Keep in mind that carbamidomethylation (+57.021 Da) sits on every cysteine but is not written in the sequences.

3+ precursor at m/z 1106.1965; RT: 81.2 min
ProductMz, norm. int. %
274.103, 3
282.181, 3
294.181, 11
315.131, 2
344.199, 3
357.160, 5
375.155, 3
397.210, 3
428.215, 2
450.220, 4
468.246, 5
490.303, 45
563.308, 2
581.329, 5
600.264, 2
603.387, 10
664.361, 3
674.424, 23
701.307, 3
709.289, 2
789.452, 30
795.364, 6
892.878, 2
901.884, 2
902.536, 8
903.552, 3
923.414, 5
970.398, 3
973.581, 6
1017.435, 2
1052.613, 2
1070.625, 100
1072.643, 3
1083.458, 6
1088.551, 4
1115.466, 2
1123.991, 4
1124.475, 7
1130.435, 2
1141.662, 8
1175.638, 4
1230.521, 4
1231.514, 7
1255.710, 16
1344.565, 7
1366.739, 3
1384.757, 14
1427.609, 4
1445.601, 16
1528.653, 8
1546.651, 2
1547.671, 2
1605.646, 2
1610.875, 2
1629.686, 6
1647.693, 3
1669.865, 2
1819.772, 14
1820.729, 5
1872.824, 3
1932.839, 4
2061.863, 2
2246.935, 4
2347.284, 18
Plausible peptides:
1. LTCPWHGACFNTTTGDIENAPALN[Deamidated]ALPVFK [near certain]
Molecular formula: C148H222N38O45S2
Monoisotopic mass: 3315.5693 Da
Matched intensity: 82%
Bonds covered: 20 of 29
Organism: Sordaria macrospora
Neutral mass: 3315.568 Da
Order not fixed by the main ion series: L1-H6, G7-A8, G15-D16, P27-V28, F29-K30
Assigned peaks: 294.181 (y2), 490.303 (y4), 603.387 (y5), 674.424 (y6), 789.452 (y7), 902.536 (y8), 973.581 (y9), 1070.625 (y10), 1141.662 (y11), 1255.710 (y12), 1384.757 (y13), 1669.865 (y16), 795.364 (b6), 923.414 (b8), 1083.458 (b9), 1230.521 (b10), 1344.565 (b11), 1445.601 (b12), 1546.651 (b13), 1647.693 (b14), 1819.772 (b16), 1932.839 (b17), 2061.863 (b18), 2246.935 (b20), 1123.991 (b20(2+)), 1366.739 (y13-H2O), 357.160 (b3-H2O), 1427.609 (b12-H2O), 1528.653 (b13-H2O), 1629.686 (b14-H2O), 901.884 (b16-NH3(2+)), 1115.466 (b20-NH3(2+)), 274.103 (internal TGD), 282.181 (internal PAL), 315.131 (internal ENA), 344.199 (internal PVF), 397.210 (internal PALN[Deamidated]), 428.215 (internal IENA), 468.246 (internal PALN[Deamidated]A), 581.329 (internal PALN[Deamidated]AL), 709.289 (internal PWHGAC)

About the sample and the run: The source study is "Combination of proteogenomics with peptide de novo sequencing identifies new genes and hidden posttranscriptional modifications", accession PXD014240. Organism: Sordaria macrospora. Recorded for this sample: strain: R19027 (wild type); genotype: wild type; genome: PRJNA391581; material: mycelium; time: 7 days; medium: BMM liquid medium; method: trypsin digestion, pH 8. Peptides were generated by digestion with trypsin.